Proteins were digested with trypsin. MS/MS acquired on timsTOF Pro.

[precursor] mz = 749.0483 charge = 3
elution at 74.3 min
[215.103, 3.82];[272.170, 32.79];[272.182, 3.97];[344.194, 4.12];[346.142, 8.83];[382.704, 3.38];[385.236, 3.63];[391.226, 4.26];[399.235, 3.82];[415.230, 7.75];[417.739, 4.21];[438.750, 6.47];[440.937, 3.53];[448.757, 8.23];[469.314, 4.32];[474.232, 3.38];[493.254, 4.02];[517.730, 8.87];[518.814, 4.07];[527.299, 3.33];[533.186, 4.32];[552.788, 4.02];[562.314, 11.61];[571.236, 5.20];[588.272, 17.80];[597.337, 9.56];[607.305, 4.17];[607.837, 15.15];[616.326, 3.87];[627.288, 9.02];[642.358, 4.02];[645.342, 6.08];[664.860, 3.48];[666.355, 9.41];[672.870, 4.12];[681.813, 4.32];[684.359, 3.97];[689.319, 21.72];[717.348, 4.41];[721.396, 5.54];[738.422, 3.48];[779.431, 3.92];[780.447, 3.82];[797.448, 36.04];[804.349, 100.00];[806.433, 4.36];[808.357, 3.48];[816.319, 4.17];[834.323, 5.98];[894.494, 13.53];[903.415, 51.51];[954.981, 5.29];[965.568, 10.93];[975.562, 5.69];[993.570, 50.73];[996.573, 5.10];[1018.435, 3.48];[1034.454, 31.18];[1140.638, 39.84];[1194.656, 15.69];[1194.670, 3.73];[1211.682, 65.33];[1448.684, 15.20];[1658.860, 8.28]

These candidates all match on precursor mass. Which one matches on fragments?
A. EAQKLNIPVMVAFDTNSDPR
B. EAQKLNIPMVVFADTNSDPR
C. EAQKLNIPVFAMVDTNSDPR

Candidate C: EAQKLNIPVFAMVDTNSDPR. How many b and y ions does each candidate match? 12 for A, 11 for B and 16 for C.

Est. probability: 99%
Peak annotations: 804.349: y7, 1211.682: b11, 903.415: y8, 993.570: b9, 1140.638: b10, 797.448: b7, 272.170: y2, 1034.454: y9, 689.319: y6, 588.272: y5, 1194.656: b11-NH3, 1448.684: y13, 894.494: b8, 562.314: b10-NH3++, 965.568: a9, 597.337: b11-H2O++, 666.355: b6-H2O, 517.730: y9++, 346.142: int. MVD, 415.230: int. PVFA, 438.750: b8-H2O++, 645.342: int. PVFAMV, 975.562: b9-H2O, 721.396: b13++, 469.314: int. KLNI, 344.194: int. PVF, 684.359: b6, 215.103: int. VD, 474.232: y4